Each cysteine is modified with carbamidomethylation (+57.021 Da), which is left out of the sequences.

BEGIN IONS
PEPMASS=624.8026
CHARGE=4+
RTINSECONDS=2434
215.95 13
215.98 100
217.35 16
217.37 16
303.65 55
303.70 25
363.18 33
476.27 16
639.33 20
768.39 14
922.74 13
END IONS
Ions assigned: 363.18 -> y3 +SEK, 476.27 -> y4 +I, 639.33 -> y5 +Y, 768.39 -> y6 +E
Peptide matches:
  AVNEGDKVSTHGSPVSYEYISEK, 0.60
  anything else, 0.40
Precursor neutral mass: 2495.181 Da

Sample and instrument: The sample under study is from Streptococcus mutans serotype C. Recorded for this sample: material: cytoplasmic membrane; medium: Terleckyj defined medium; genotype: wild type. Protein digestion was performed with trypsin. The experiment used Q Exactive HF as its mass spectrometer.